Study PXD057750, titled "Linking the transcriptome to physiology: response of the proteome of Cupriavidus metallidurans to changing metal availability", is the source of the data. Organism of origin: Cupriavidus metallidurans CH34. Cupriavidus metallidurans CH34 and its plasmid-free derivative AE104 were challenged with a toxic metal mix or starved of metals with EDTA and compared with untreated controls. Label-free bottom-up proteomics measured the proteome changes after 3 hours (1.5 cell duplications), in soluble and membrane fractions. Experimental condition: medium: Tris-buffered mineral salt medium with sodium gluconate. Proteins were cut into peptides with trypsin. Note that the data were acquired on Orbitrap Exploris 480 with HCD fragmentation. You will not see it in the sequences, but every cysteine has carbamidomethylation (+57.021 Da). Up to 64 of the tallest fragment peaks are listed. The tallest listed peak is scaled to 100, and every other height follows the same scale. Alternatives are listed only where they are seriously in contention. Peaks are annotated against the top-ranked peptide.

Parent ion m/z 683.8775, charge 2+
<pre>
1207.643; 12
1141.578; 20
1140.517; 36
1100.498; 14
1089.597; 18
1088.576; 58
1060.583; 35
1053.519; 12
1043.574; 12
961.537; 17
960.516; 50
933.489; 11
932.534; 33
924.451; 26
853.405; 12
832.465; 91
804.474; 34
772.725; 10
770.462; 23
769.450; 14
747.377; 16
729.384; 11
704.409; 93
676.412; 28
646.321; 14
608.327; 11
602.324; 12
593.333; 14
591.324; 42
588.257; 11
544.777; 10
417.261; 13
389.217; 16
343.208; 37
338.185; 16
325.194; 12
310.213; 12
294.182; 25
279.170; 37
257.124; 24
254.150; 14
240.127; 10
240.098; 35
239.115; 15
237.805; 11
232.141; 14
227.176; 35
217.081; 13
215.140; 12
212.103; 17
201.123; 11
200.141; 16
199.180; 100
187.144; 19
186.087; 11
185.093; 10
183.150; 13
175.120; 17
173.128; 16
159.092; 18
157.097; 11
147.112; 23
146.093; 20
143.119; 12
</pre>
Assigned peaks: 279.170 (y2); 389.217 (y3-18); 417.261 (b3); 591.324 (b5); 646.321 (y5-17); 676.412 (a6); 704.409 (b6); 804.474 (a7); 832.465 (b7); 932.534 (a8); 960.516 (b8); 1060.583 (a9); 1088.576 (b9)
Putative peptide: RLFSSLQQQFL (confidence 0.99)
PTMs: none
Elemental formula: C63H99N17O17
Mass error: -0.0 ppm
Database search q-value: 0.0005
Protein: Luciferase-like monooxygenase (Rmet_5936, Q1LAN1)
Position in protein: 239-249
Measured neutral mass: 1365.740 Da
Specificity: one end was not made by the enzyme